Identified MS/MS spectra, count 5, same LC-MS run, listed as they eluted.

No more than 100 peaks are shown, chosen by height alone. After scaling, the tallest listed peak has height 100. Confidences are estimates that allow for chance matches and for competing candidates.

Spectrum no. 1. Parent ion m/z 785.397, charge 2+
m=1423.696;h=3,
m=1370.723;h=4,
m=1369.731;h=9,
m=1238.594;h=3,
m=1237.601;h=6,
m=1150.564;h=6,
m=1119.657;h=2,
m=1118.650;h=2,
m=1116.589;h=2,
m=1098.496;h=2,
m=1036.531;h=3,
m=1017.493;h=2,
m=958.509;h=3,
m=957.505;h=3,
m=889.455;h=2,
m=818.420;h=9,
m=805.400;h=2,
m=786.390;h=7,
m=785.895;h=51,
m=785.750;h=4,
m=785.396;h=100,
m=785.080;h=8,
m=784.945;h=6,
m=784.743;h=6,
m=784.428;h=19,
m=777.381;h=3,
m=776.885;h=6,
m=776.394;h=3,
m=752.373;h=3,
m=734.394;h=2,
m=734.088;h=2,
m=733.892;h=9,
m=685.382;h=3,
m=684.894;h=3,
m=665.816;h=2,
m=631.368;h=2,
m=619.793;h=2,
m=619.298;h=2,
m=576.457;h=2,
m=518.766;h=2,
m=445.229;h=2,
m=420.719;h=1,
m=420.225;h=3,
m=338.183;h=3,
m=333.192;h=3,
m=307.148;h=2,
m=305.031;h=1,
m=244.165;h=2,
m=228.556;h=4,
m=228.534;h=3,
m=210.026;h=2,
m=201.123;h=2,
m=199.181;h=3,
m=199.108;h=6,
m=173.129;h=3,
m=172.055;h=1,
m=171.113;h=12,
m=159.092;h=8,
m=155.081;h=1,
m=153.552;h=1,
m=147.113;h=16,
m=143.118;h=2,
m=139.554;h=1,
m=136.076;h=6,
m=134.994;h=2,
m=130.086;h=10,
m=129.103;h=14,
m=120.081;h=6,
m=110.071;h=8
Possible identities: {"AAVRAAYDAFNSWK": "90%"}
Modified residues: none | Formula: C72H104N20O20 | Calculated mass: 1568.7736 Da | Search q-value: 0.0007 | Precursor neutral mass: 1568.779 Da
Fragment ions: 120.081: imm(F) | 129.103: y1-H2O+ | 130.086: y1-NH3+ | 136.076: imm(Y) | 143.118: internal-AV-CO | 147.113: y1+ | 159.092: imm(W) | 171.113: internal-AV | 333.192: y2+ | 420.225: y3+ | 445.229: b9++ | 518.766: b10++ | 619.298: b12++ | 685.382: b7-H2O+ | 752.373: y6+ | 776.394: parent-H2O++ | 776.885: parent-NH3++ | 777.381: parent-NH3++ isotope | 785.396: parent++ | 785.895: parent++ isotope | 786.390: parent++ 2nd isotope | 818.420: b8+ | 889.455: b9+ | 1036.531: b10+ | 1150.564: b11+ | 1237.601: b12+ | 1238.594: b12+ isotope | 1423.696: b13+

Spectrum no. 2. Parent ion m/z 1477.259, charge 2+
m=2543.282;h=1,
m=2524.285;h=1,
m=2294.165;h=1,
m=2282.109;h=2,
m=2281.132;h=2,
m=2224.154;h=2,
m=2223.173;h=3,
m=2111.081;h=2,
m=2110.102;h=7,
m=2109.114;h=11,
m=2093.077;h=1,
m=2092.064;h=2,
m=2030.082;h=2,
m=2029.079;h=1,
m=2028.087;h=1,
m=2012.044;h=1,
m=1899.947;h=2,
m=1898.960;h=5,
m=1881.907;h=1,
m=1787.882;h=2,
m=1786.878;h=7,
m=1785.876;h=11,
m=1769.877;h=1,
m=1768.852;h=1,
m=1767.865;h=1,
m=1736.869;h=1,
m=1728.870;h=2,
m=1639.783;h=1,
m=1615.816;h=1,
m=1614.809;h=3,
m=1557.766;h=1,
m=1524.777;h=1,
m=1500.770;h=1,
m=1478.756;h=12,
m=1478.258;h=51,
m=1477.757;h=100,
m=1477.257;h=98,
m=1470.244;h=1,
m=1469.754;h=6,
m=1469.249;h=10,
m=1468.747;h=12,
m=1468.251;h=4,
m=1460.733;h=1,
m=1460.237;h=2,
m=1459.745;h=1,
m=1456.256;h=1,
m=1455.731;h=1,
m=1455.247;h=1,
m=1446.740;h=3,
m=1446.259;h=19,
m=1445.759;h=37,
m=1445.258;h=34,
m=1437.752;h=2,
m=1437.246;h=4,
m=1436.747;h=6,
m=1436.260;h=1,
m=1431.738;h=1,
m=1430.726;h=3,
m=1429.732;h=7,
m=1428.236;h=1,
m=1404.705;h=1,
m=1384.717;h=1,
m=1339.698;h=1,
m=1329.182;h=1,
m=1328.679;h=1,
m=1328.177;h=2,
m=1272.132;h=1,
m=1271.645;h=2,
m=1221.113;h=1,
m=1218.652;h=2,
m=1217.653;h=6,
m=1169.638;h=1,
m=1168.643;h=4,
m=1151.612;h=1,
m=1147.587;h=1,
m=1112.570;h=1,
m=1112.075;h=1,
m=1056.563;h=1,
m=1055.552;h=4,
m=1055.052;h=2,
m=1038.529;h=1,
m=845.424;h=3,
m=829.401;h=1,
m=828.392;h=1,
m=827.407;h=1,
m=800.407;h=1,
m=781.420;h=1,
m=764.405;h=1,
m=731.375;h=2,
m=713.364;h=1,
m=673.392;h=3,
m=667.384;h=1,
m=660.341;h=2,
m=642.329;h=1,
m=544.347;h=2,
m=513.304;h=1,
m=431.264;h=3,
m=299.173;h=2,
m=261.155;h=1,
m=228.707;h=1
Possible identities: {"GQILTM[Oxidation]ANPIIGNGGAPDTTARDELGLNK": "99%"}
Modified residues: oxidation on M6 | Formula: C124H209N37O44S | Calculated mass: 2952.4975 Da | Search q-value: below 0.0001 | Precursor neutral mass: 2952.503 Da
Fragment ions: 261.155: y2+ | 299.173: b3+ | 431.264: y4+ | 513.304: b5+ | 544.347: y5+ | 642.329: b6-H2O+ | 660.341: b6+ | 667.384: b7-CH4SO+ | 673.392: y6+ | 713.364: b7-H2O+ | 731.375: b7+ | 781.420: b8-CH4SO+ | 827.407: b8-H2O+ | 828.392: b8-NH3+ | 829.401: b8-NH3+ isotope | 845.424: b8+ | 1038.529: b10-NH3+ | 1055.052: y21++ | 1055.552: b10+ | 1056.563: b10+ isotope | 1112.075: y22++ | 1112.570: y22++ isotope | 1147.587: y23++ | 1151.612: b11-NH3+ | 1168.643: b11+ | 1169.638: b11+ isotope | 1217.653: y11+ | 1218.652: y11+ isotope | 1221.113: y24++ | 1271.645: y25++ | 1328.177: y26++ | 1328.679: y26++ isotope | 1329.182: y26++ 2nd isotope | 1339.698: b13+ | 1384.717: y27++ | 1429.732: y13+ | 1430.726: y13+ isotope | 1431.738: y13+ 2nd isotope | 1445.258: parent-CH4SO++ | 1445.759: parent-CH4SO++ isotope | 1446.259: parent-CH4SO++ 2nd isotope | 1468.251: parent-H2O++ | 1468.747: parent-NH3++ | 1469.249: parent-NH3++ isotope | 1469.754: parent-NH3++ 2nd isotope | 1470.244: parent-NH3++ 3rd isotope | 1477.257: parent++ | 1477.757: parent++ isotope | 1478.258: parent++ 2nd isotope | 1478.756: parent++ 3rd isotope | 1500.770: y14+ | 1524.777: b16+ | 1614.809: y16+ | 1615.816: y16+ isotope | 1728.870: y17+ | 1736.869: b18+ | 1767.865: y18-H2O+ | 1768.852: y18-NH3+ | 1785.876: y18+ | 1786.878: y18+ isotope | 1787.882: y18+ 2nd isotope | 1898.960: y19+ | 2012.044: y20+ | 2092.064: y21-NH3+ | 2093.077: y21-NH3+ isotope | 2109.114: y21+ | 2110.102: y21+ isotope | 2281.132: b23+ | 2294.165: y23+

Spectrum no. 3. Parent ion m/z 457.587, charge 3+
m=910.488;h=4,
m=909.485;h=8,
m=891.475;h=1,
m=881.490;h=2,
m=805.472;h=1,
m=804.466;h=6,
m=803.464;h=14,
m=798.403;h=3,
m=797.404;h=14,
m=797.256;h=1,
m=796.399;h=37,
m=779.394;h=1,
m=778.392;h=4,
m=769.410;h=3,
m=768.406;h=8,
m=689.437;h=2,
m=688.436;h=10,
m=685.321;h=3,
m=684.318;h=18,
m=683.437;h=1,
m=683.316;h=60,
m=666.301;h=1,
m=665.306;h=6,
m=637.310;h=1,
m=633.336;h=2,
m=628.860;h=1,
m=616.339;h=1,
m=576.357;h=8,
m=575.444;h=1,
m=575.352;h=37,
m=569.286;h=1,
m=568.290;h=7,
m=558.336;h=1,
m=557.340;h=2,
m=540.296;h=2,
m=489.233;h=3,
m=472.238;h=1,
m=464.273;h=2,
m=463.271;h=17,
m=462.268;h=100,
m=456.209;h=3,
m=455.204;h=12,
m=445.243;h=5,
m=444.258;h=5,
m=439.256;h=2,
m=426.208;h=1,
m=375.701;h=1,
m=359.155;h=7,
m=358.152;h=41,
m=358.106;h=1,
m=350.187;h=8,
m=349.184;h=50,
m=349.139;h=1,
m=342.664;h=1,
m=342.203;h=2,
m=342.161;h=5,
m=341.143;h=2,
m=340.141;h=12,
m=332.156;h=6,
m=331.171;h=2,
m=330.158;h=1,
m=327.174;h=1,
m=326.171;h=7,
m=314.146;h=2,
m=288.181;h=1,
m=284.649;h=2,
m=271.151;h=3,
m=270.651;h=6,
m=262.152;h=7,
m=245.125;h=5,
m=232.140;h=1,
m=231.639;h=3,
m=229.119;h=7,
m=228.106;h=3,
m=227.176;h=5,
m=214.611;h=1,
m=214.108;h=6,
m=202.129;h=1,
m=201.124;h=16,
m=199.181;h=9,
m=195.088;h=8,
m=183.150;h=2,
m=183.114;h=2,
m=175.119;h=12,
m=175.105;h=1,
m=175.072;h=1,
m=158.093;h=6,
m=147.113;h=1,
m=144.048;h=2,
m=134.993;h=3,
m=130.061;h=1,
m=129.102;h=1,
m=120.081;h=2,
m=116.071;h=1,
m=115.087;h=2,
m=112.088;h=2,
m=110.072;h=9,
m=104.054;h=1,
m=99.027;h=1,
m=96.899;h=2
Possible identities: {"HGYPIDLLLSSR": "99%"}
Modified residues: none | Formula: C62H99N17O18 | Calculated mass: 1369.7354 Da | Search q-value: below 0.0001 | Precursor neutral mass: 1369.739 Da
Fragment ions: 110.072: imm(H) | 112.088: imm(R-NH3) | 158.093: y1-NH3+ | 175.072: internal-SS | 175.119: y1+ | 183.114: internal-LS-H2O | 195.088: b2+ | 199.181: internal-LL-CO | 201.124: internal-LS | 202.129: internal-LS isotope | 227.176: internal-LL | 228.106: b4++ | 229.119: internal-ID | 231.639: y4++ | 232.140: y4++ isotope | 245.125: y2-NH3+ | 262.152: y2+ | 284.649: b5++ | 288.181: y5++ | 326.171: internal-PID | 327.174: internal-PID isotope | 330.158: a3+ | 331.171: y3-H2O+ | 332.156: y3-NH3+ | 340.141: b3-H2O+ | 341.143: b3-H2O+ isotope | 342.161: b6++ | 342.203: internal-IDL | 342.664: b6++ isotope | 349.184: y3+ | 350.187: y3+ isotope | 358.152: b3+ | 359.155: b3+ isotope | 439.256: internal-PIDL | 444.258: y4-H2O+ | 445.243: y4-NH3+ | 455.204: b4+ | 456.209: b4+ isotope | 462.268: y4+ | 463.271: y4+ isotope | 464.273: y4+ 2nd isotope | 489.233: internal-YPID | 540.296: a5+ | 557.340: y5-H2O+ | 568.290: b5+ | 575.352: y5+ | 576.357: y5+ isotope | 665.306: b6-H2O+ | 683.316: b6+ | 684.318: b6+ isotope | 685.321: b6+ 2nd isotope | 688.436: y6+ | 689.437: y6+ isotope | 768.406: a7+ | 769.410: a7+ isotope | 778.392: b7-H2O+ | 779.394: b7-H2O+ isotope | 796.399: b7+ | 797.404: b7+ isotope | 798.403: b7+ 2nd isotope | 803.464: y7+ | 804.466: y7+ isotope | 805.472: y7+ 2nd isotope | 881.490: a8+ | 891.475: b8-H2O+ | 909.485: b8+ | 910.488: b8+ isotope

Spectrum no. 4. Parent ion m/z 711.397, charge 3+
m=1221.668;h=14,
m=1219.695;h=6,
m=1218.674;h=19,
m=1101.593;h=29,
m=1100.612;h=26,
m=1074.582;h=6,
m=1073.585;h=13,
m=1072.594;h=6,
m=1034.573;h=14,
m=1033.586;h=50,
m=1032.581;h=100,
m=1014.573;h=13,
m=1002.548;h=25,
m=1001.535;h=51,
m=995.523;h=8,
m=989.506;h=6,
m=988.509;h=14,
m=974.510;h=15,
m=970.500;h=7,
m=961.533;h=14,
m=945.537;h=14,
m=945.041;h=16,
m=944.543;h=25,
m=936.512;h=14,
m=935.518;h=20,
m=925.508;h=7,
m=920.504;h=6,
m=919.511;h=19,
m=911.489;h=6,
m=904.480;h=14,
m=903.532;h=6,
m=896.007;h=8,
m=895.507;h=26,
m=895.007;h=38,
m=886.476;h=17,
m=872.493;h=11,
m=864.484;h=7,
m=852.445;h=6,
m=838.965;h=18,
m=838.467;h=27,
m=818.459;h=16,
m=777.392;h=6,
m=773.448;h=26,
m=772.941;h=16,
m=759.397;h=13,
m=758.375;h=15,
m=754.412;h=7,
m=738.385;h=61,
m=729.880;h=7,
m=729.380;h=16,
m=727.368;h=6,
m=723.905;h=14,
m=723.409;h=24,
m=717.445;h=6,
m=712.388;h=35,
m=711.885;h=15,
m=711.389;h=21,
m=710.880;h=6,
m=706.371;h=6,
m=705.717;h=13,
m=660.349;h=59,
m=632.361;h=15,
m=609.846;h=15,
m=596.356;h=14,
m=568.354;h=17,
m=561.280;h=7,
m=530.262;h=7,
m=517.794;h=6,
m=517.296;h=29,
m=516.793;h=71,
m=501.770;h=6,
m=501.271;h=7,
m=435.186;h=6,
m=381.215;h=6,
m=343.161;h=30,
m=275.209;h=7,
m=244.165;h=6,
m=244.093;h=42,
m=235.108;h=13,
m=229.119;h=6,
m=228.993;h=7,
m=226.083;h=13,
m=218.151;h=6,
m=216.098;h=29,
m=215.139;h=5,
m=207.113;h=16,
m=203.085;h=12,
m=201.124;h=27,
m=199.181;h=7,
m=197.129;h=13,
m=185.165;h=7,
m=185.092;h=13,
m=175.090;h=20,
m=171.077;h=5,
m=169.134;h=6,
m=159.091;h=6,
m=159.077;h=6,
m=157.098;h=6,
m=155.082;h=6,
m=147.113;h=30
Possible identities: {"FSAEKPVIEVPSMTILDKK": "99%"}
Modified residues: none | Formula: C97H162N22O29S | Calculated mass: 2131.1599 Da | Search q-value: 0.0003 | Precursor neutral mass: 2131.169 Da
Fragment ions: 147.113: y1+ | 207.113: a2+ | 235.108: b2+ | 275.209: y2+ | 435.186: b4+ | 501.271: b9++ | 501.770: b9++ isotope | 516.793: y9++ | 517.296: y9++ isotope | 517.794: y9++ 2nd isotope | 705.717: parent-NH3+++ | 717.445: y6+ | 759.397: b7+ | 872.493: b8+ | 935.518: y8+ | 1001.535: b9+ | 1014.573: y9-H2O+ | 1032.581: y9+ | 1033.586: y9+ isotope | 1100.612: b10+

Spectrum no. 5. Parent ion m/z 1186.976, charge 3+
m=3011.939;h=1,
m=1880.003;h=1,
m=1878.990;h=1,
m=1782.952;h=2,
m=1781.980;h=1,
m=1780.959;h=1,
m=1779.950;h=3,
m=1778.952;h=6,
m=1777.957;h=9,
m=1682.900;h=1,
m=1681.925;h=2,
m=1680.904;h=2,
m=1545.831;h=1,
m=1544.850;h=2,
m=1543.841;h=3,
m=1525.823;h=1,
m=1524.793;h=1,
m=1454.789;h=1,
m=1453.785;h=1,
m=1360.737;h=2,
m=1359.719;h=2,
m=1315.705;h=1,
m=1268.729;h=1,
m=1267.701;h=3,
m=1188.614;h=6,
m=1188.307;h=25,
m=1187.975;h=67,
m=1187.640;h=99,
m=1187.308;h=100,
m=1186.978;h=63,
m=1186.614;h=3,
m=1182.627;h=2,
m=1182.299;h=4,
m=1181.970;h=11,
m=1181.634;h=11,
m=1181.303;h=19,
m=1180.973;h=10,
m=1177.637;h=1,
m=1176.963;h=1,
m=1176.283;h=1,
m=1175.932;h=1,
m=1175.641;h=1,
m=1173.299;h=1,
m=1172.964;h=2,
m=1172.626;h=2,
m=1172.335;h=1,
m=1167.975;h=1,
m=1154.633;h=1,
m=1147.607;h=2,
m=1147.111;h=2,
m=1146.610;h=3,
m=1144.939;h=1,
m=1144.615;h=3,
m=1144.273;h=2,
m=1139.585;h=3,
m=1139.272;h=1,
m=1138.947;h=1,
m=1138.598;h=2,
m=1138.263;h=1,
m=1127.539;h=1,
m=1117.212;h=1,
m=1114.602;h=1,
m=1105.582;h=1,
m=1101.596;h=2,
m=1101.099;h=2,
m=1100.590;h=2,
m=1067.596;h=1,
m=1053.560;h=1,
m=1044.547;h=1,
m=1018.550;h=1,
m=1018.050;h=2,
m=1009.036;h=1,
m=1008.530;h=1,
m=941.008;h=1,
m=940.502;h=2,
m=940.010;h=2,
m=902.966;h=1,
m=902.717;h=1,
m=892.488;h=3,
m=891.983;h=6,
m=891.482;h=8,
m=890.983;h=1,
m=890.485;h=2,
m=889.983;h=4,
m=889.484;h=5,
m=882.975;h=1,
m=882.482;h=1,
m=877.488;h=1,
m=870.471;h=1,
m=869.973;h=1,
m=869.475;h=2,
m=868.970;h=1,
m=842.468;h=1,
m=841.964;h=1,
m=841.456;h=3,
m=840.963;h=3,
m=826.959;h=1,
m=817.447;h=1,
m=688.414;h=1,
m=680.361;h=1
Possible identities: {"NSPLVSRLTLYDIAHTPGVAADLSHIETRANVK": "90%"}
Modified residues: none | Formula: C156H256N46O49 | Calculated mass: 3557.8954 Da | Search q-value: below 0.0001 | Precursor neutral mass: 3557.906 Da
Fragment ions: 680.361: b12++ | 688.414: y6+ | 817.447: y7+ | 840.963: b15++ | 882.482: b16-H2O++ | 889.484: y17++ | 889.983: y17++ isotope | 890.485: y17++ 2nd isotope | 890.983: y17++ 3rd isotope | 891.482: b16++ | 891.983: b16++ isotope | 892.488: b16++ 2nd isotope | 940.010: b17++ | 1008.530: y19++ | 1009.036: b19-H2O++ | 1018.050: b19++ | 1018.550: b19++ isotope | 1044.547: b20-H2O++ | 1053.560: b20++ | 1067.596: y9+ | 1100.590: y21++ | 1101.099: y21++ isotope | 1101.596: y21++ 2nd isotope | 1146.610: b22++ | 1147.111: b22++ isotope | 1147.607: b22++ 2nd isotope | 1154.633: y10+ | 1180.973: parent-H2O+++ | 1181.303: parent-H2O+++ isotope | 1181.634: parent-H2O+++ 2nd isotope | 1181.970: parent-H2O+++ 3rd isotope | 1186.978: parent+++ | 1187.308: parent+++ isotope | 1187.640: parent+++ 2nd isotope | 1187.975: parent+++ 3rd isotope | 1267.701: y11+ | 1359.719: b12+ | 1453.785: y13+ | 1454.789: y13+ isotope | 1524.793: y14+ | 1525.823: b14-H2O+ | 1543.841: b14+ | 1544.850: b14+ isotope | 1680.904: b15+ | 1777.957: y17+ | 1778.952: y17+ isotope | 1779.950: parent++ | 1781.980: b16+ | 1878.990: b17+ | 1880.003: b17+ isotope

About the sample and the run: The sample under study is from Mus musculus. The sample: material: primary hepatocytes; genotype: liver-specific Cluh knockout. The protein sample was treated with trypsin for digestion. Spectra were recorded on Q Exactive using HCD fragmentation.